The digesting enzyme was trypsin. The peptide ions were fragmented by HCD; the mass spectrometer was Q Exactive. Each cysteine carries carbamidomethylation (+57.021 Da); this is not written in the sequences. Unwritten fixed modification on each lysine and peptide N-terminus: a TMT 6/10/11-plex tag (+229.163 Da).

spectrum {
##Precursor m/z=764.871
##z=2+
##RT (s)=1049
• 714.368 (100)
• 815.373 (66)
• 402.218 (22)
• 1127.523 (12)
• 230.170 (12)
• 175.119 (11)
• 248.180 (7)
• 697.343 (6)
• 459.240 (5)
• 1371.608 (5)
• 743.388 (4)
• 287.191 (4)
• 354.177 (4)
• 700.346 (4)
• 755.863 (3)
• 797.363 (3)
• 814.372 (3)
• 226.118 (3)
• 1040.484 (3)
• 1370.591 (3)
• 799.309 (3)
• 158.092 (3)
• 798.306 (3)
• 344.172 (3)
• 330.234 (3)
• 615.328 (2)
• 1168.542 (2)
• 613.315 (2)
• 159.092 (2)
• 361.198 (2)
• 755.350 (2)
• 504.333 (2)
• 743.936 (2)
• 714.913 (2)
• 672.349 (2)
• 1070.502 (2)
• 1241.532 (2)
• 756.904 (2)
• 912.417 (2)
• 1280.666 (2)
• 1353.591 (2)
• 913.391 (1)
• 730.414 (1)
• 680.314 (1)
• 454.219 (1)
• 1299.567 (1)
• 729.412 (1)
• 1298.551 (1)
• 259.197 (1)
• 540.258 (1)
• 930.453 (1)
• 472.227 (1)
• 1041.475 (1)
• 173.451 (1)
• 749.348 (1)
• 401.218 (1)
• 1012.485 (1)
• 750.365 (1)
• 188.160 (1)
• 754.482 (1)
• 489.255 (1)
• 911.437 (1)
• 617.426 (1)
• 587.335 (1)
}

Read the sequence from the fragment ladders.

Given a precursor m/z of 764.871 and a charge of 2+, the neutral mass equals 1527.727 Da.

Series: y; read from: C-terminus; start: water plus a proton (19.018):
y1 175.119: +156.101 = R
y2 361.198: +186.079 = W
y3 489.255: +128.057 = Q
y5 714.368: +225.113 = tentatively P + Q, order unknown
y? 1070.502: +356.134 = an unresolved gap
y? 1127.523: +57.021 = G
The gap from the last y ion to the whole peptide (MH+) is 401.21, which corresponds to tentatively D + G, after taking off the terminal +229.16, order unknown

b-ion series, N-terminus onward, starting at 1.007 (a proton):
b1 287.191: +286.184 = G with the terminal +229.16
b2 402.218: +115.027 = D
b3 459.240: +57.022 = G
b5 613.315: +154.075 = tentatively G + P, order unknown
b6 700.346: +87.031 = S
b7 815.373: +115.027 = D
b9 1040.484: +225.111 = tentatively P + Q, order unknown
b10 1168.542: +128.058 = Q
Delta mass, final b ion to full peptide (MH+ minus water): 342.18 = tentatively R + W, order unknown

Sequence with mass gaps: GDG[154.075]SD[225.111]QWR.

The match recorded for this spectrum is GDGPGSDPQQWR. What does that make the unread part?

PG weighs 154.074, for the gap of 154.075.
PQ weighs 225.111, for the gap of 225.111.
Peptide mass: 1527.727 Da (calculated).

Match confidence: almost certain
Labelled peaks:
- 158.09: y1-NH3
- 159.09: immonium W
- 175.12: y1
- 226.12: int. PQ
- 230.17: intact tag
- 259.20: a1
- 287.19: b1
- 344.17: y2-NH3
- 354.18: int. PQQ
- 361.20: y2
- 402.22: b2
- 459.24: b3
- 472.23: y3-NH3
- 489.26: y3
- 540.26: int. PQQW
- 613.32: b5
- 672.35: a6
- 697.34: y5-NH3
- 700.35: b6
- 714.37: y5
- 755.86: precursor-H2O++
- 797.36: b7-H2O
- 815.37: b7
- 1012.49: a9
- 1040.48: b9
- 1070.50: y9
- 1127.52: y10
- 1168.54: b10